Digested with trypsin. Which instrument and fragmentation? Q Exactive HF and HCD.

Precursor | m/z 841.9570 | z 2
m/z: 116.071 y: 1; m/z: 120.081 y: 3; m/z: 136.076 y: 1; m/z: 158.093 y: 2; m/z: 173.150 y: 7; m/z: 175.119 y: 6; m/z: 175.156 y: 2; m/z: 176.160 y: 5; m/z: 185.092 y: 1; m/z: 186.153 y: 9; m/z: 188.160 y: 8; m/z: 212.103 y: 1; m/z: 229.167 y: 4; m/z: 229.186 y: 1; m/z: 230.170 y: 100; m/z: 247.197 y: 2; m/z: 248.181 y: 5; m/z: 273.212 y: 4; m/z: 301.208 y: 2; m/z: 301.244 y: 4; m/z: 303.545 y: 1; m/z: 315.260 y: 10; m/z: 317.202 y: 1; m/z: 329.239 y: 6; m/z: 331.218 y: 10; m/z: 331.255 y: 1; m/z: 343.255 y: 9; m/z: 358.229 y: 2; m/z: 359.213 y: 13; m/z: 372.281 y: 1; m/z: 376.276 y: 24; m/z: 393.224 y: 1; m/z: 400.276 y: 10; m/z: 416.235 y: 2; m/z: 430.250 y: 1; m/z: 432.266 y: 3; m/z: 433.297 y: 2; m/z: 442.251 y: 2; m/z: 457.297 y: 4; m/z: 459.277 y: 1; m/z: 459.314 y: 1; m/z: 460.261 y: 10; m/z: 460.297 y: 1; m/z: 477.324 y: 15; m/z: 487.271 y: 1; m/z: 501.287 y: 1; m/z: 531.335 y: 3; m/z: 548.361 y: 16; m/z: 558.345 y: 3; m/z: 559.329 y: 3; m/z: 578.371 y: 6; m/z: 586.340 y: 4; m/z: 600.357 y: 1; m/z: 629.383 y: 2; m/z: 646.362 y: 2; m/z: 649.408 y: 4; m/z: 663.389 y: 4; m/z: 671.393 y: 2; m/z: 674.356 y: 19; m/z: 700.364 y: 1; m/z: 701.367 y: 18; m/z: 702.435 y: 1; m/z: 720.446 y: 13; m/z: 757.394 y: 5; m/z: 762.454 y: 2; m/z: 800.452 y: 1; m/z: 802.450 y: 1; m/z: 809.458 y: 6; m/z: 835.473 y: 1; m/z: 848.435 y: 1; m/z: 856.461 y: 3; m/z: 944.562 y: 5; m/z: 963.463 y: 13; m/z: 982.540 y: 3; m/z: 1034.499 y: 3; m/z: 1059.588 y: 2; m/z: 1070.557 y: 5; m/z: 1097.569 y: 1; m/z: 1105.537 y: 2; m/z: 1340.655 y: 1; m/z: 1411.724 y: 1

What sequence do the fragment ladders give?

Precursor neutral mass is 1681.899 Da (m/z 841.9570, charge state 2+).

The y ladder begins at 19.018 (water plus a proton) and is read from the C-terminus:
y1 376.276: +357.258 = K(+229.16)
y2 477.324: +101.048 = T
y3 578.371: +101.047 = T
y4 649.408: +71.037 = A
y5 720.446: +71.038 = A
y6 835.473: +115.027 = D
y7 982.540: +147.067 = F
y8 1097.569: +115.029 = D
y(n) 1340.655: +243.086 = a gap consistent with D + Q, or E + N, or G + W
Taking the last y ion from MH+ leaves 342.25 = L/I with the terminal +229.16

b ions, from the N-terminus, starting at a proton (1.007):
b1 343.255: +342.248 = L/I with the terminal +229.16
b2 400.276: +57.021 = G
b3 457.297: +57.021 = G
b4 586.340: +129.043 = E
b5 701.367: +115.027 = D
b6 848.435: +147.068 = F
b7 963.463: +115.028 = D
b8 1034.499: +71.036 = A
b9 1105.537: +71.038 = A
Whole peptide (MH+, less water) minus the last b ion: 559.36 = a gap of unknown composition

The peptide in the match is (tmt)-LGGEDFDAATTK(tmt), at 1681.893 Da by calculation. The ladders do not distinguish L from I.

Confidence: 99%
Peak identities:
230.170 → tag ion
376.276 → y1
701.367 → b5
477.324 → y2
963.463 → b7
720.446 → y5
315.260 → a1
400.276 → b2
343.255 → b1
578.371 → y3
649.408 → y4
457.297 → b3
586.340 → b4
982.540 → y7
1034.499 → b8
120.081 → immonium F
558.345 → a4
1105.537 → b9
460.297 → y2-NH3
848.435 → b6
459.314 → y2-H2O
835.473 → y6
372.281 → a2
702.435 → y5-H2O
1097.569 → y8
1340.655 → y11